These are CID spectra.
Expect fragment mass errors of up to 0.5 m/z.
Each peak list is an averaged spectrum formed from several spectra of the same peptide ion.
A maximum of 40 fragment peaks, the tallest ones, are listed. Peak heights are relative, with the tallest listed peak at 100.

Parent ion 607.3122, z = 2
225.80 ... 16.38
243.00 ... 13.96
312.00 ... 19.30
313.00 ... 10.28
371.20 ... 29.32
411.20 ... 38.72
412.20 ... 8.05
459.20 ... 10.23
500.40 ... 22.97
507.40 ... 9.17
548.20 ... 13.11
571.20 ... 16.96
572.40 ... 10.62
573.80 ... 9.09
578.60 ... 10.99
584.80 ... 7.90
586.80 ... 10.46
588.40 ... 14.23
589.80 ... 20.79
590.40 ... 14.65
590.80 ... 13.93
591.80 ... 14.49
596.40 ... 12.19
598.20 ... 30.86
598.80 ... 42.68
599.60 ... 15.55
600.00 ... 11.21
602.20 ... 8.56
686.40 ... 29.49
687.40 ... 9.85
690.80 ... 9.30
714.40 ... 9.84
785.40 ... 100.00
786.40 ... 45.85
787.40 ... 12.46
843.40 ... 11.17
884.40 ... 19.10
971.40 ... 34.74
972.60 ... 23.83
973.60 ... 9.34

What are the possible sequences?
NQSVVDAEPVR (confidence 99%)

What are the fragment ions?
243.00 b2; 312.00 b3-H2O; 371.20 y3; 411.20 b4-H2O; 500.40 y4; 571.20 y5; 598.20 parent-H2O++; 686.40 y6; 687.40 y6 iso1; 714.40 b7; 785.40 y7; 786.40 y7 iso1; 843.40 b8; 884.40 y8; 971.40 y9; 972.60 y9 iso1

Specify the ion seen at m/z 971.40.
The signal at m/z 971.40 is annotated y9: the last 9 residues (SVVDAEPVR), charge 1+.

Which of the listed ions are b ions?
b2, b7 and b8.

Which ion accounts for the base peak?
At m/z 785.40: y7, corresponding to the last 7 residues (VDAEPVR), charge 1+.